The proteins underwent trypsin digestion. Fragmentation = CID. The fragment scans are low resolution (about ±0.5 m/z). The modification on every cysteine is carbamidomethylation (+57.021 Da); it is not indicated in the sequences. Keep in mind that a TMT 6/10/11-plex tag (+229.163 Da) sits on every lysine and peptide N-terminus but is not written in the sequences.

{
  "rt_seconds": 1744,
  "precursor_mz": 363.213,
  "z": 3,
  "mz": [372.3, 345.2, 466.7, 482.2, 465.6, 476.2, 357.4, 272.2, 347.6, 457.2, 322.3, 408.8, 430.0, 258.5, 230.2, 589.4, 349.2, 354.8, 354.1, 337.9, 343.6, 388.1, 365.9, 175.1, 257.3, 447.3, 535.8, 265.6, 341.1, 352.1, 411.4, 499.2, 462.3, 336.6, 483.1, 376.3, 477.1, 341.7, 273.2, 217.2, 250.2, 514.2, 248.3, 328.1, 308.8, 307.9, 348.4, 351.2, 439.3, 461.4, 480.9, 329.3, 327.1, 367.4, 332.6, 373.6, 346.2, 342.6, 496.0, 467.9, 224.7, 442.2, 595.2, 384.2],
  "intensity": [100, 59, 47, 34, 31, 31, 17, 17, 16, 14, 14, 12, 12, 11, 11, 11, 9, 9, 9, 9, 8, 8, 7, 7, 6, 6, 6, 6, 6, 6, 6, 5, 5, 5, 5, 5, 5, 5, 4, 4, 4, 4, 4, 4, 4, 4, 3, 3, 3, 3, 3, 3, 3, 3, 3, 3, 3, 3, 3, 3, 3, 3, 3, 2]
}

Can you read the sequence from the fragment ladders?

The precursor, m/z 363.213 with charge state 3+, has neutral mass 1086.617 Da.

y series (read from the C-terminus; start 19.018, water plus a proton):
y1 175.1: +156.1 = R
y2 272.2: +97.1 = P
y4 499.2: +227.0 = a gap that could be A + R, or L/I + N, or Q + V
The last y ion falls 588.4 short of MH+, which corresponds to a gap (residues unknown)

b ions read from the N-terminal end; the starting point is a proton (1.007):
b1 345.2: +344.2 = D with the terminal +229.16
b2 476.2: +131.0 = M
b3 589.4: +113.2 = L/I

So far the sequence reads DML[227.0 Da]PR, with masses in place of the unread parts. Mass does not tell L from I, so L stands for either.

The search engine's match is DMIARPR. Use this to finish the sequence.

AR weighs 227.138, for the gap of 227.0.
The peptide's calculated mass is 1086.617 Da.

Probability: 95%
Annotation: 372.3 (y6^2+) | 345.2 (b1) | 476.2 (b2) | 357.4 (precursor-H2O^3+) | 272.2 (y2) | 457.2 (b6^2+) | 408.8 (b5^2+) | 589.4 (b3) | 175.1 (y1) | 499.2 (y4) | 477.1 (b2 isotope)